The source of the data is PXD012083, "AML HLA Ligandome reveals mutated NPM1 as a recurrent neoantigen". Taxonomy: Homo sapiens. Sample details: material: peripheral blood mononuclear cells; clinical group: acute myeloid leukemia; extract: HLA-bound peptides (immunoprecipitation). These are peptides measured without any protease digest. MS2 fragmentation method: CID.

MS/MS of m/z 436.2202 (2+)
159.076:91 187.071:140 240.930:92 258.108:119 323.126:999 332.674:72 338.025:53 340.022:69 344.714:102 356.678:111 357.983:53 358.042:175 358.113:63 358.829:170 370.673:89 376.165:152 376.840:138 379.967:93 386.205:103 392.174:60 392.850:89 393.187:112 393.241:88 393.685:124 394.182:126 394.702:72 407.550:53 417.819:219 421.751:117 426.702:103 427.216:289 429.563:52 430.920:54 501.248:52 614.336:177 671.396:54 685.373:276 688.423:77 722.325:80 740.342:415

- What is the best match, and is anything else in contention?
  DAALHTML - 99%

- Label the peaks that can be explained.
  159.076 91 a(2)
187.071 140 b(2)
240.930 92 ?
258.108 119 b(3)
323.126 999 ?
332.674 72 ?
338.025 53 ?
340.022 69 ?
344.714 102 ?
356.678 111 ?
357.983 53 ?
358.042 175 ?
358.113 63 ?
358.829 170 ?
370.673 89 b(7)^2+
376.165 152 ?
376.840 138 ?
379.967 93 ?
386.205 103 ?
392.174 60 ?
392.850 89 ?
393.187 112 ?
393.241 88 ?
393.685 124 ?
394.182 126 ?
394.702 72 ?
407.550 53 ?
417.819 219 ?
421.751 117 ?
426.702 103 ?
427.216 289 p-H2O^2+
429.563 52 ?
430.920 54 ?
501.248 52 y(4)
614.336 177 y(5)
671.396 54 ?
685.373 276 y(6)
688.423 77 ?
722.325 80 b(7)-H2O
740.342 415 b(7)